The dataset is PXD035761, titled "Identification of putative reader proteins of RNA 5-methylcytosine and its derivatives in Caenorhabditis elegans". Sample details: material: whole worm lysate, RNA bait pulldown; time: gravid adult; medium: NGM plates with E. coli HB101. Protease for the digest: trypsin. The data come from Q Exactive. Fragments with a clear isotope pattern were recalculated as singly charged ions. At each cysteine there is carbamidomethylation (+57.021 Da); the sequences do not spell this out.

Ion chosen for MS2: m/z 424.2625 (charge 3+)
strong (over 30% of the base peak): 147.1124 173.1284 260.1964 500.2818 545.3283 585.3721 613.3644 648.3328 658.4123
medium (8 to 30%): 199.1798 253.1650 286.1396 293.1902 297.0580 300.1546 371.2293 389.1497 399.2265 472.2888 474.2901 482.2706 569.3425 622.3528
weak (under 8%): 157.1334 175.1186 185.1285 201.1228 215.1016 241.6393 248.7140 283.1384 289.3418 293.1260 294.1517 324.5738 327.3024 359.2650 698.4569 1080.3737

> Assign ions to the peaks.
y1+ at 147.1124, y2+ at 260.1964, y3+ at 359.2650, y4+ at 474.2901, y5+ at 545.3283, y6+ at 658.4123, b4+ at 500.2818, b5+ at 613.3644, b2-NH3+ at 253.1650, b4-H2O+ at 482.2706, b4-H2O++ at 241.6393, a4+ at 472.2888, a5+ at 585.3721, internal LA-CO at 157.1334, internal LA at 185.1285, internal DV at 215.1016, internal ADV at 286.1396, internal LAD at 300.1546

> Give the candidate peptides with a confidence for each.
LRETILADVIK (99%)

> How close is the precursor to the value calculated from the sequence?
Theoretical m/z 424.2625; mass error 0.0 ppm.

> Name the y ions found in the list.
y1, y2, y3, y4, y5 and y6.

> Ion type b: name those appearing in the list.
b4 and b5.